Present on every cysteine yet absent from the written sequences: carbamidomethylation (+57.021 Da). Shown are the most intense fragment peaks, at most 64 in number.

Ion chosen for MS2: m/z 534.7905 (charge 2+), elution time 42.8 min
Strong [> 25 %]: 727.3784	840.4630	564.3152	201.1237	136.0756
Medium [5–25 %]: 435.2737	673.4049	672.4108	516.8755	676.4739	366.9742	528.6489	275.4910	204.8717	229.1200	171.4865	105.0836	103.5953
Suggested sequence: EVLYEIFR
Assignment confidence: very high, 99%
Precursor mass error: +1.2 ppm | Bonds covered: 4 of 7 | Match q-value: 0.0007 | Species: Homo sapiens
Annotated peaks: 136.0756 Imm-Y; 201.1237 a2; 229.1200 b2; 435.2737 y3; 564.3152 y4; 727.3784 y5; 840.4630 y6

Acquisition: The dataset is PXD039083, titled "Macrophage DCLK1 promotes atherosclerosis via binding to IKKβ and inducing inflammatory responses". In terms of species, the sample is from Homo sapiens. Experimental condition: strain: HEK293T; material: cell lysate immunoprecipitate; genotype: Flag-DCLK1 overexpression; extract: co-immunoprecipitation. Enzymatic digestion was performed using trypsin. Fragmentation: HCD; instrument: Q Exactive Plus.